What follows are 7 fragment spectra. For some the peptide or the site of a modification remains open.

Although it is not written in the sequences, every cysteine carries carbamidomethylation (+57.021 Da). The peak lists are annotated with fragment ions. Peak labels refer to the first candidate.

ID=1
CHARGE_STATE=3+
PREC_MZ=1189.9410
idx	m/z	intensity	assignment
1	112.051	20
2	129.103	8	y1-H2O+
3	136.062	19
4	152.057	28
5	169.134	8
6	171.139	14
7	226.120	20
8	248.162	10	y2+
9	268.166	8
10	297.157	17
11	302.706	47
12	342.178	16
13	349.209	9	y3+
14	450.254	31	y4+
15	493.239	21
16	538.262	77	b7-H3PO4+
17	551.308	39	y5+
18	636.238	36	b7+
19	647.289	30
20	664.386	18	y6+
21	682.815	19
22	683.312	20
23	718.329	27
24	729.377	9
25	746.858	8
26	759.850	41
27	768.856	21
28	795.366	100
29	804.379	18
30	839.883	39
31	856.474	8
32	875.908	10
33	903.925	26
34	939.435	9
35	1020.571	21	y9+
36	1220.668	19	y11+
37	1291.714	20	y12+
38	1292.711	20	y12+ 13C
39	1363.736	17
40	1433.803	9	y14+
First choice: SAGGS(+79.97)PVPTSTSIAAATAAAGAAALAAATVNELLTTTTK via the M+2 peak 55% / S(+79.97)AGGSPVPTSTSIAAATAAAGAAALAAATVNELLTTTTK via the M+2 peak 30%
Localization is not certain.

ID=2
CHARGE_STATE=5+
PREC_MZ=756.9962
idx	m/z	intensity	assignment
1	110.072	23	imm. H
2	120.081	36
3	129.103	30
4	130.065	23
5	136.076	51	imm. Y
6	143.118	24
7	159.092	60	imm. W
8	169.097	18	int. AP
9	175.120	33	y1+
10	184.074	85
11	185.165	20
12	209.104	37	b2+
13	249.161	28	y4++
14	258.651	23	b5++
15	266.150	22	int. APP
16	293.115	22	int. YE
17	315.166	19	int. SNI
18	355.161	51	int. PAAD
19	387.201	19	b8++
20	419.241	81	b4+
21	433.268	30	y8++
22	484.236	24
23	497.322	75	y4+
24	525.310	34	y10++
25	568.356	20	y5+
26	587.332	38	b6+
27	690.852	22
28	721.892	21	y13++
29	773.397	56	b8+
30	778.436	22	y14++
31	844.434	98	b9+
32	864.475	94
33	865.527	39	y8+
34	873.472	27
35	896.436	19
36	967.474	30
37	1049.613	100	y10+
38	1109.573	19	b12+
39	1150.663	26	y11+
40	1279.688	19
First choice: HAPLPAADAPPAWSSAQAAVSNILYETPSPSLAPPKR via the M+2 peak 65% / HAPLPAADAPPAWSSAQAAVSN(+0.98)ILYETPSPSLAPPKR via the M+1 peak 20% / HAPLPAADAPPAWSSAQ(+0.98)AAVSNILYETPSPSLAPPKR via the M+1 peak 5%
A deamidated peptide is hard to tell from a heavier isotope of the unmodified one.

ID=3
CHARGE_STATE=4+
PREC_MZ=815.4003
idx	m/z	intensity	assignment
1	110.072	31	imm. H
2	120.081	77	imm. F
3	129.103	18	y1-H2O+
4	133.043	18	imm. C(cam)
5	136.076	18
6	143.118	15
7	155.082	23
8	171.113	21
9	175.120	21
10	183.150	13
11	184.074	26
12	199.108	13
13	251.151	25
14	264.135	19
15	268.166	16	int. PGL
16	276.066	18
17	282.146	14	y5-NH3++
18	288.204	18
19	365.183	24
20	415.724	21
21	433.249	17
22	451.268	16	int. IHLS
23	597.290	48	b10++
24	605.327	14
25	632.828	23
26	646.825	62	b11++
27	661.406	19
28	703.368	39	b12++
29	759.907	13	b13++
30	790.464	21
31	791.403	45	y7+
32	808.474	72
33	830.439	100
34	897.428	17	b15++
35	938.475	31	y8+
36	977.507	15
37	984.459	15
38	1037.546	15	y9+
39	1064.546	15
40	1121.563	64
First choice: HFQTIHLSDNVLLCDCPGLVFPNFANTK via the M+1 peak 90%
Modifications: only the fixed ones | Order not shown by the fragments: H1-N10, C14-D15, C16-L19, P22-K28

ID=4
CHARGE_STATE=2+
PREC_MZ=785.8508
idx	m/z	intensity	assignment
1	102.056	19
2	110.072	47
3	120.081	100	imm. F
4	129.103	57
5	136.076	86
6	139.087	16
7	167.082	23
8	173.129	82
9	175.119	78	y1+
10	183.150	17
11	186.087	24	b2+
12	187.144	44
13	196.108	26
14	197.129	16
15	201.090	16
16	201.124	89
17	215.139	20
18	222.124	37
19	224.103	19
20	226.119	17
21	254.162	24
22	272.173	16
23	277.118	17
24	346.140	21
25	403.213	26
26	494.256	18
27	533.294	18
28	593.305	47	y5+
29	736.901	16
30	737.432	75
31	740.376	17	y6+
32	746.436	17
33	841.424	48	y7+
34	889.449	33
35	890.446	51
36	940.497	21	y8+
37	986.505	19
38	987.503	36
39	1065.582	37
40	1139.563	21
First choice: ANT(+79.97)DFVTFPFSSR via the M+2 peak 90%
Modifications: phosphorylation on T3 | Order not shown by the fragments: A1-N2, T3-F5, P9-S12

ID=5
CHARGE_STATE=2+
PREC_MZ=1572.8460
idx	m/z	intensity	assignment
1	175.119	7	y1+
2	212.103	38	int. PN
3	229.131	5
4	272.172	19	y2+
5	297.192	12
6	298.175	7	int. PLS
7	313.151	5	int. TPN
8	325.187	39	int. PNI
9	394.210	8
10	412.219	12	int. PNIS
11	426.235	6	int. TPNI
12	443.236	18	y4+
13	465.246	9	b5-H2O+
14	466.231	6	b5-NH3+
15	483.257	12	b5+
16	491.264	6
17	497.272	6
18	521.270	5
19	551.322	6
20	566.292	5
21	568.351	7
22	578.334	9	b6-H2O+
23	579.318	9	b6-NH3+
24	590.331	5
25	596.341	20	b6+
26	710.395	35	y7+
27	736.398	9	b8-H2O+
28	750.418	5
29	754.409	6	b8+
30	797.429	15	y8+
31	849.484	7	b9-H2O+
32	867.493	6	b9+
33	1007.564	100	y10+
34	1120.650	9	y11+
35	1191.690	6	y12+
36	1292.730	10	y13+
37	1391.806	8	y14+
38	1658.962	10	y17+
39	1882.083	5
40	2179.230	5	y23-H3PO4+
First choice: VATPNISALPLSPGS(+79.97)PGIVTAIPLSPAVGNPR via the M+1 peak 60% / VATPNISALPLS(+79.97)PGSPGIVTAIPLSPAVGNPR via the M+1 peak 35%
Localization is not certain.

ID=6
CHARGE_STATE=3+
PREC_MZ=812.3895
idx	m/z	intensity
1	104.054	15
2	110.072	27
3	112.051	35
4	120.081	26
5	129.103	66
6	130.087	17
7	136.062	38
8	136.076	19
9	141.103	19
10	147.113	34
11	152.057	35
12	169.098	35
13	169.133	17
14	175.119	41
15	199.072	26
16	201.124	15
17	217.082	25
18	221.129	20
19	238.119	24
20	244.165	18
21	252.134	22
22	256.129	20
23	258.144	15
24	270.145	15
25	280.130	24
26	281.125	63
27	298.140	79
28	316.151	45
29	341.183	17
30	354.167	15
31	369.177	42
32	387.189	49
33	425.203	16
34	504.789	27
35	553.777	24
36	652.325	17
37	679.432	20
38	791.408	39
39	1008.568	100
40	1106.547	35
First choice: unassigned

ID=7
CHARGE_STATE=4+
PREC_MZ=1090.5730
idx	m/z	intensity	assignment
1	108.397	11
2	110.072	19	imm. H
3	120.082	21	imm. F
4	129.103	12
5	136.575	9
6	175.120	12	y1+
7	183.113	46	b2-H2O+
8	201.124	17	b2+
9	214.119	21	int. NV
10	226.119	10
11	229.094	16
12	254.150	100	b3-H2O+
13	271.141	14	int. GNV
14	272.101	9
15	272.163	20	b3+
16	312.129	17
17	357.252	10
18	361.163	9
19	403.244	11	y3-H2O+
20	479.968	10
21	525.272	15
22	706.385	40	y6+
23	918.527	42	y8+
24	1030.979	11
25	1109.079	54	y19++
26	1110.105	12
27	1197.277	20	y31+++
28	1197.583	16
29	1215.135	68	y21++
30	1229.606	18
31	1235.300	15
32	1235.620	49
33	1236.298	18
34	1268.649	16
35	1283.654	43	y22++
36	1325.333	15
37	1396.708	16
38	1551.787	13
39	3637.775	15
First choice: LSALGNVIVCNDHTALIHPDLERETEEIIADVLGVEVFR via the M+2 peak 50%

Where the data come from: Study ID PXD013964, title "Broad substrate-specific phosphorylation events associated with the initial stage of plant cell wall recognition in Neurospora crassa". Sample species: Neurospora crassa. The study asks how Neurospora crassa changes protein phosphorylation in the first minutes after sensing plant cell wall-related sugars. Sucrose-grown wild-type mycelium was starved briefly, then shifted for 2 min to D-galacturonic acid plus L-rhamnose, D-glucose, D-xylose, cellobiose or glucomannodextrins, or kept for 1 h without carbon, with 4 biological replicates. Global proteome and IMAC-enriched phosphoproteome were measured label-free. Protease for the digest: trypsin. Instrument used: Q Exactive.